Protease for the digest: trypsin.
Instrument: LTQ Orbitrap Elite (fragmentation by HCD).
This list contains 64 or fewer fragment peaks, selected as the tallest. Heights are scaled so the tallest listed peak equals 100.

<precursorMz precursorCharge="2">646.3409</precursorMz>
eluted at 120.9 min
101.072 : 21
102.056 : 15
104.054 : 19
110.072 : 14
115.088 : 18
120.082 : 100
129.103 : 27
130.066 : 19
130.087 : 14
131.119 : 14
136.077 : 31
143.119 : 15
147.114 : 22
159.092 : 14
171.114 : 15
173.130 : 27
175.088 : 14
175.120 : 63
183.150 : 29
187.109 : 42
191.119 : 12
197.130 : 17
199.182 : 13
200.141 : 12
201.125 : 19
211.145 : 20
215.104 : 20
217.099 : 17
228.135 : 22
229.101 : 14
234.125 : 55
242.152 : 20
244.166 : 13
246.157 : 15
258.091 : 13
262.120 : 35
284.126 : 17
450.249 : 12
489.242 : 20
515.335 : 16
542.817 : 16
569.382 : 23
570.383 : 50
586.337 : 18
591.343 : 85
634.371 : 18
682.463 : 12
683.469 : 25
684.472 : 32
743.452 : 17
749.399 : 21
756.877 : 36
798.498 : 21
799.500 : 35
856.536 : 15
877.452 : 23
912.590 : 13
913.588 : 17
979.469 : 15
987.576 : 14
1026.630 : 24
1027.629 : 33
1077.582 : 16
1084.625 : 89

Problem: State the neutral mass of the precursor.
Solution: That works out to 1290.667 Da: (m/z − 1.00728) × 2.

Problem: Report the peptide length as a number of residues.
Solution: It has 12 residues.

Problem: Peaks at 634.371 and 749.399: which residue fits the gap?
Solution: A difference of 115.028 is observed; it matches aspartate (D), residue mass 115.027.

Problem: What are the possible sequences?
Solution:
#1 DVSLQDAIAGFR, very strong

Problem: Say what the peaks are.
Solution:
101.072 imm Q
120.082 imm F
175.120 y1
187.109 a2
215.104 b2
242.152 internal IAG
284.126 b3-H2O
450.249 y4
634.371 y6
749.399 y7
877.452 y8
1077.582 y10

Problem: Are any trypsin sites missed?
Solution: No missed cleavages.